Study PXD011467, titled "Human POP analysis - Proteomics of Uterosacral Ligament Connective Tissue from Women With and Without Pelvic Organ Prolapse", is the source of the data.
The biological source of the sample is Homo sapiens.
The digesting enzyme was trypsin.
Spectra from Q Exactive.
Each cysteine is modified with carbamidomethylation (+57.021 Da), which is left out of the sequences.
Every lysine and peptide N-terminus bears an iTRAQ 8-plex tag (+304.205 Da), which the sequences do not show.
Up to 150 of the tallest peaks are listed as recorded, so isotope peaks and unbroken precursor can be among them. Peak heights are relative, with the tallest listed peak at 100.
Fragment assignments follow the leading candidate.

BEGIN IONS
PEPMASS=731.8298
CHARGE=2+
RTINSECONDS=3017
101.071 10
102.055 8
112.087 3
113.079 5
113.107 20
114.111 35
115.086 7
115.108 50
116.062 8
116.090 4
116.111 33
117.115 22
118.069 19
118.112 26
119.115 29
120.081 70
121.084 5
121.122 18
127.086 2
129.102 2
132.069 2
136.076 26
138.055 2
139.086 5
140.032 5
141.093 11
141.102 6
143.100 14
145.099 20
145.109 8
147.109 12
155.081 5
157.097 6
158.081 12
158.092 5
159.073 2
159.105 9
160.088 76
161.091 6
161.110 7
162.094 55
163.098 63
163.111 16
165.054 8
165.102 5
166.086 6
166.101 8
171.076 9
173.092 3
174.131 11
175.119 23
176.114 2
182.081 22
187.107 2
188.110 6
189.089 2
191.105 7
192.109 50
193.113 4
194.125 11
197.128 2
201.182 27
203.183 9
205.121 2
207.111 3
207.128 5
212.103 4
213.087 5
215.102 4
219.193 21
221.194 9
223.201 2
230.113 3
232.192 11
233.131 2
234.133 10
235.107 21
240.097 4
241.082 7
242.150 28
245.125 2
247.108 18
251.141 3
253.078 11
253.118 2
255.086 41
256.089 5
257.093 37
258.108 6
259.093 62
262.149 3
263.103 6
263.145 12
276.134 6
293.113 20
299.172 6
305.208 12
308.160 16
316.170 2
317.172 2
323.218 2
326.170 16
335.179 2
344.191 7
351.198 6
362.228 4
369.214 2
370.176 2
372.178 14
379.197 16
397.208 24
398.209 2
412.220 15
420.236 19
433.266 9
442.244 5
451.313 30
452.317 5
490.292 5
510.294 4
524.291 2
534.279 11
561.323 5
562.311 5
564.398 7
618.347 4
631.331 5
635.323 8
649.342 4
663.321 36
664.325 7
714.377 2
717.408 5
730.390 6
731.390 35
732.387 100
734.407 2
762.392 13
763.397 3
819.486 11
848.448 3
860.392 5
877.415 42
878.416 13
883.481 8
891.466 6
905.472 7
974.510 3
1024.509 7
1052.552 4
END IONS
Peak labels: 182.081 y1 +Y | 420.236 b1 +D | 534.279 b2 +N | 663.321 b3 +E | 762.392 b4 +V | 877.415 b5 +D | 293.113 y2-H2O | 860.392 b5-NH3 | 635.323 a3 | 101.071 Imm-Q | 102.055 Imm-E | 136.076 Imm-Y | 113.107 reporter | 114.111 reporter | 115.108 reporter | 116.111 reporter | 117.115 reporter | 118.112 reporter | 119.115 reporter | 121.122 reporter | 664.325 b3 13C | 763.397 b4 13C | 878.416 b5 13C
Top hit: DNEVDFQEY
How sure: 0.99
Modifications: only the fixed ones
Monoisotopic mass: 1461.6567 Da
Matched intensity: 24%
Cleavages seen: 6 of 8
Protein match: Protein S100-A4 (S100A4, P26447)
Position in protein: 67-75
Protein's organism: Homo sapiens
Peptide ends: one end was not made by the enzyme
Residues whose order the peaks leave open: F6-E8